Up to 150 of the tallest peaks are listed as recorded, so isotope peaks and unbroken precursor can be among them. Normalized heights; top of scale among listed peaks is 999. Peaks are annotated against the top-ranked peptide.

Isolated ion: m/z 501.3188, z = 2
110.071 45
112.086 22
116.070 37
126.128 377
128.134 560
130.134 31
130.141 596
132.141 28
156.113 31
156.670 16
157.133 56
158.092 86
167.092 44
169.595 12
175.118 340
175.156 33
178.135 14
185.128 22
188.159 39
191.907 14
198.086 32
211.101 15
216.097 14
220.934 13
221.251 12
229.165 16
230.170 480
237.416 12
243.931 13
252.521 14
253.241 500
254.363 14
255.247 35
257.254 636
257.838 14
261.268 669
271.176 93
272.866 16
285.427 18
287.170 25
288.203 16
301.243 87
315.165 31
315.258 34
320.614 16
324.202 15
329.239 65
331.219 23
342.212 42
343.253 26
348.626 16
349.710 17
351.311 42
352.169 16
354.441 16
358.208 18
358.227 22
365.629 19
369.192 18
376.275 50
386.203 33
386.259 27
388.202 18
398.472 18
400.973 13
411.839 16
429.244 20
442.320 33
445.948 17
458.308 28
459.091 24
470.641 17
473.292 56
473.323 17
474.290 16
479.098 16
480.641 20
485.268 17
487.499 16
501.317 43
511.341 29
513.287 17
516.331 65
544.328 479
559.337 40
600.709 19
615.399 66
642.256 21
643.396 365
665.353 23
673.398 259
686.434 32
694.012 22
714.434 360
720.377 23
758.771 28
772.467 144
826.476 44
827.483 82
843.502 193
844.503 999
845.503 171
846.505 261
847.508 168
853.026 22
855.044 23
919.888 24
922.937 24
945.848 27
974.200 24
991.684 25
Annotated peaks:
- 130.141: reporter ion
- 128.134: reporter ion
- 230.170: intact tag
- 544.328: b4
- 126.128: reporter ion
- 643.396: b5
- 714.434: b6
- 175.118: y1
- 673.398: y7
- 271.176: y2-NH3
- 301.243: a1
- 158.092: y1-NH3
- 615.399: a5
- 329.239: b1
- 516.331: a4
- 473.292: b3
- 501.317: parent++
- 342.212: y3-NH3
- 686.434: a6
- 198.086: internal-GSA-H2O
- 315.165: internal-GSAV
- 130.134: reporter ion
- 458.308: y4
- 386.259: b2
- 112.086: immonium R-NH3
- 288.203: y2
- 216.097: internal-GSA
Best candidate: [+229.1629]-VGSAVALR
ID confidence: 98%
Monoisotopic mass: 1000.6232 Da | Explained intensity: 46% | Bonds covered: 7 of 7 | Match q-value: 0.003 | Source protein: C-terminal-binding protein 2 (MGAL_10B051671, A0A8B6H0Z8) | Order taken from the database: none

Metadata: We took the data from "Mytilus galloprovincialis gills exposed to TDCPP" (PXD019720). The specimen is from Mytilus galloprovincialis. The sample: run type: fraction series; material: gills; mixed conditions: control, solvent control (acetone) and TDCPP 10 µg/L at 7 and 28 days; extract: high pH reversed-phase peptide fraction; fraction: fraction 6. Proteolysis was carried out with trypsin. Source instrument: LTQ Orbitrap Elite.